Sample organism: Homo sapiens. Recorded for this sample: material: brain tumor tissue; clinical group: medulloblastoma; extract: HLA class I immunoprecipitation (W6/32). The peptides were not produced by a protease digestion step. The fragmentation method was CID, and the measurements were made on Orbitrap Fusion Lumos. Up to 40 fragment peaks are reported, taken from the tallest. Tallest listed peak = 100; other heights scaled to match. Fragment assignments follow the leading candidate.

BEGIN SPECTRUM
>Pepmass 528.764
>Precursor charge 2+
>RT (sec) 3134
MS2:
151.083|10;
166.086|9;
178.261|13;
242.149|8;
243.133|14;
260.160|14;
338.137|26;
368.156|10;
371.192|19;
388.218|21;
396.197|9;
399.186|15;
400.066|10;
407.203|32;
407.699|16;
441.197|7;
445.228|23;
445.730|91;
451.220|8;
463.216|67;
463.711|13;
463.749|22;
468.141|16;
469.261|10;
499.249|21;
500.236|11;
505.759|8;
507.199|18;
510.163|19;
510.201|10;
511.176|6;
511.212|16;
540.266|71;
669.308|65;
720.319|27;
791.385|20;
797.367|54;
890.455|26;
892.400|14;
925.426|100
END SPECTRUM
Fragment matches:
242.149,y2-H2O
243.133,y2-NH3
260.160,y2
371.192,y3-NH3
388.218,y3
441.197,b4
499.249,y4-H2O
500.236,y4-NH3
540.266,b5
669.308,b6
797.367,b7
925.426,b8
Peptide call: VPEDVEQQL (98%)
Modifications: none; Share of listed intensity explained: 42%; Cleavages seen: 5 of 8; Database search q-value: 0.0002; From protein: Protein HGH1 homolog (HGH1, Q9BTY7); Residues: 355-363; Protein's organism: Homo sapiens; Measured neutral mass: 1055.513 Da; Residues whose order the peaks leave open: V1-D4